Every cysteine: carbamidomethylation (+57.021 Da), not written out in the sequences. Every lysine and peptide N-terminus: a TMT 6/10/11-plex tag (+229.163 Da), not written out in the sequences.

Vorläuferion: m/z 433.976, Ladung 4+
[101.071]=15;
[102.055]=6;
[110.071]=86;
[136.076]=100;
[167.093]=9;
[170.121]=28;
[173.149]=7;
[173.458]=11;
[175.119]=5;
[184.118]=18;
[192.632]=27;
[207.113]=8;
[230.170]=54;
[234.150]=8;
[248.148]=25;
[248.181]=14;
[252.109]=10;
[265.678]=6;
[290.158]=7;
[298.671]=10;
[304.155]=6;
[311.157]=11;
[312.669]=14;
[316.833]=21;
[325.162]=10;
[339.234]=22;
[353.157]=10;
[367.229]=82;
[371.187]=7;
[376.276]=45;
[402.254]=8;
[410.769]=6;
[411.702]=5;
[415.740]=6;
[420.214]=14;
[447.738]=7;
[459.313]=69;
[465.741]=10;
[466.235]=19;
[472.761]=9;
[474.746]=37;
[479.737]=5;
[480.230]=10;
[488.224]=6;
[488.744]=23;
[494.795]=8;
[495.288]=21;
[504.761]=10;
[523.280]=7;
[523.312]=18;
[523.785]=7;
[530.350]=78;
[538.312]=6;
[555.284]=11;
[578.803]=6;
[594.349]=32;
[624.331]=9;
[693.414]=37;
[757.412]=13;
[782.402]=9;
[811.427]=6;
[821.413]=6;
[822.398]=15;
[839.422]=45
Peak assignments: 376.276 [y1]; 523.312 [y2]; 594.349 [y3]; 757.412 [y4]; 447.738 [y5++]; 504.761 [y7++]; 555.284 [y8++]; 367.229 [b1]; 184.118 [b1++]; 495.288 [b2]; 248.148 [b2++]; 624.331 [b3]; 312.669 [b3++]; 782.402 [b5]; 839.422 [b6]; 420.214 [b6++]; 488.744 [b7++]; 459.313 [y2-CH4SO]; 530.350 [y3-CH4SO]; 693.414 [y4-CH4SO]; 415.740 [y5-CH4SO++]; 472.761 [y7-CH4SO++]; 304.155 [b3-NH3++]; 821.413 [b6-H2O]; 822.398 [b6-NH3]; 411.702 [b6-NH3++]; 479.737 [b7-H2O++]; 480.230 [b7-NH3++]; 339.234 [a1]; 811.427 [a6]; 252.109 [internal GGH]; 353.157 [internal TGGH]; 101.071 [Q immonium]; 102.055 [E immonium]; 110.071 [H immonium]; 136.076 [Y immonium]; 230.170 [intact tag]
First choice: HQETGGHYAM(+15.99)K
Certainty: 99%
Formula: C69[13C]8H119N19[15N]2O22S
Theoretical neutral mass: 1731.8768 Da
Explained intensity: 75%
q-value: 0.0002
Source protein: cAMP-dependent protein kinase catalytic subunit gamma (PRKACG, P22612)
Position in protein: 63-73
Observed mass: 1731.875 Da
Stretches of unproven order: none

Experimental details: The sample analysed here came from Homo sapiens. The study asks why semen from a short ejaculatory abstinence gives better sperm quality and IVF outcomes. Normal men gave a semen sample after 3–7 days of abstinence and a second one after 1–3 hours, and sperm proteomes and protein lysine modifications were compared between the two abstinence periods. Conditions of this sample: material: sperm from semen; clinical group: normal. Enzymatic digestion was performed using trypsin. Fragmentation was carried out by HCD, with Orbitrap Fusion as the instrument.